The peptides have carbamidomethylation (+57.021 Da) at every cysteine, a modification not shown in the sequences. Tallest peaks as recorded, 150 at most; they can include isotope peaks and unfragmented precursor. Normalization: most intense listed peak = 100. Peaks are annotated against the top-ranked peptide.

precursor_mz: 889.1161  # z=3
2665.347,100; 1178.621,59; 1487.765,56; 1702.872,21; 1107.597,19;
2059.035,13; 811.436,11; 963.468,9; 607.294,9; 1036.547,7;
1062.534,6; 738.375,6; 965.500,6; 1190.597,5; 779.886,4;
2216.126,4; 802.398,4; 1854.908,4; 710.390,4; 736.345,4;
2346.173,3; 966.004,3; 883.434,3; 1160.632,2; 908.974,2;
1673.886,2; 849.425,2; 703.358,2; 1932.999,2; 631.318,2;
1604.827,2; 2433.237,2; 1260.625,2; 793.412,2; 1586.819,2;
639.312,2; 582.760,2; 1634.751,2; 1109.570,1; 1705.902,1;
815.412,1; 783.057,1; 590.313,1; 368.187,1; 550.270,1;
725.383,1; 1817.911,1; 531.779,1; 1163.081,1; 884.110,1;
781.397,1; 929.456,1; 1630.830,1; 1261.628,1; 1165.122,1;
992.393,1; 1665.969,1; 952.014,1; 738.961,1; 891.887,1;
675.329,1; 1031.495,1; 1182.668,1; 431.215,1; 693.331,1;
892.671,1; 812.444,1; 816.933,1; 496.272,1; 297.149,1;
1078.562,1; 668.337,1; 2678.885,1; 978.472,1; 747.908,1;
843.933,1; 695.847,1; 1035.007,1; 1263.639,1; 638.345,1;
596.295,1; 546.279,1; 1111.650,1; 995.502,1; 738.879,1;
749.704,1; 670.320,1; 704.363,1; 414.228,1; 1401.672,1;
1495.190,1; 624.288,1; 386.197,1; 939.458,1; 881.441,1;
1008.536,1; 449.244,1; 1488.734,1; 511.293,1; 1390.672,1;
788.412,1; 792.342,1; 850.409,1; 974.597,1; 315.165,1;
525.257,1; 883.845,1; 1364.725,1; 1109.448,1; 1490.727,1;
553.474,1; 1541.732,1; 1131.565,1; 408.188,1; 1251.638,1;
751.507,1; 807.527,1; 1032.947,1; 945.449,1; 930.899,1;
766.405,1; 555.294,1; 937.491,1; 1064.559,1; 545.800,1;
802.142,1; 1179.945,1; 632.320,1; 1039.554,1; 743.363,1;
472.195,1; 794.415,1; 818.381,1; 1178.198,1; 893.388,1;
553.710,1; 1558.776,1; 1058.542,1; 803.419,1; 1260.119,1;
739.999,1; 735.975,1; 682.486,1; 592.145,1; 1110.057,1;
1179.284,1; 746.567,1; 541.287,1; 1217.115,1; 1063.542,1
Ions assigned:
- y6, 550.270
- y7, 607.294
- y8, 736.345
- y9, 849.425
- y10, 963.468
- y11, 1062.534
- y11++, 531.779
- y12, 1190.597
- y13++, 631.318
- y14, 1390.672
- y14++, 695.847
- y16, 1558.776
- y16++, 779.886
- y17++, 815.412
- y20, 1854.908
- y21++, 978.472
- y22++, 1035.007
- b7, 710.390
- b8, 811.436
- b10, 965.500
- b11, 1036.547
- b12, 1107.597
- b13, 1178.621
- b14++, 638.345
- b16++, 738.375
- b17++, 802.398
- b18, 1702.872
- b19++, 908.974
- b21, 2059.035
- b22++, 1058.542
- b27++, 1260.119
- y5-H2O, 431.215
- y10-H2O, 945.449
- y16-NH3, 1541.732
- b17-H2O++, 793.412
- p-NH3+++, 883.434
- p, 2665.347
- b16++ isotope, 738.879
- b8 isotope, 812.444
- y11 isotope, 1063.542
Match: ANRPSALTPGAAAPEAQVNIEGTGASSK
Conf.: 90%
Could also be: none in contention
PTMs: none
Elemental formula: C111H185N35O41
Calculated mass: 2664.3467 Da
Precursor error: -7.6 ppm
Bond coverage: 17 of 27
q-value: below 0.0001
Stretches of unproven order: A1-A6, P9-G10, T23-S27

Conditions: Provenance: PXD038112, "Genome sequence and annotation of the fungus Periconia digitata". Sample organism: Periconia digitata. Recorded for this sample: strain: Y3 (CNCM I-4278); material: mycelium. Enzymatic digestion was performed using trypsin. What were the spectra measured on? timsTOF Pro.